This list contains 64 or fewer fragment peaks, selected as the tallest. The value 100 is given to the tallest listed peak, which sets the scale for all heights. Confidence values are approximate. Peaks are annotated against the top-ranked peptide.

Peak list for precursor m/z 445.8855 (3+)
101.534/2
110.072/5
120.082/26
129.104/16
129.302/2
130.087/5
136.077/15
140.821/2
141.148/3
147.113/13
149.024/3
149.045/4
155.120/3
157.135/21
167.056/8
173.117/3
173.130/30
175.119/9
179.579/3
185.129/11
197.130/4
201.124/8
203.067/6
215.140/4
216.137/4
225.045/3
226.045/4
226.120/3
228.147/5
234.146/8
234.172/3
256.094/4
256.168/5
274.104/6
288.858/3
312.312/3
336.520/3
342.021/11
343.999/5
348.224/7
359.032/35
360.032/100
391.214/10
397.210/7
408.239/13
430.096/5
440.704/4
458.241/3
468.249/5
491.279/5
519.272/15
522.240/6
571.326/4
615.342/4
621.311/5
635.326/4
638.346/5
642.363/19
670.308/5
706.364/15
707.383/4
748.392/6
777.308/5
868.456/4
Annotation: y1 +K at 147.113 | y2 +S at 234.146 | y3 +Y at 397.210 | y4 +A at 468.249 | y6 +SD at 670.308 | b2 +RA at 228.147 | b3 +Y at 391.214 | b4 +Q at 519.272 | y1-H2O at 129.104 | y1-NH3 at 130.087 | y2-H2O at 216.137 | a4 at 491.279 | internal-SDA-H2O at 256.094 | internal-SDA at 274.104 | immonium F at 120.082 | immonium Y at 136.077
Putative peptide: RAYQFSDAYSK, almost certain, 99%
Modifications: none; Molecular formula: C60H86N16O19; Error: +6.8 ppm; Share of listed intensity explained: 26%; Backbone bonds with an ion: 8 of 10; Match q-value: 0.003; Measured neutral mass: 1334.635 Da; Residues the ladder does not order: R1-A2, S6-D7

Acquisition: The digestion used trypsin. Instrument = Orbitrap Fusion Lumos; fragmentation = HCD.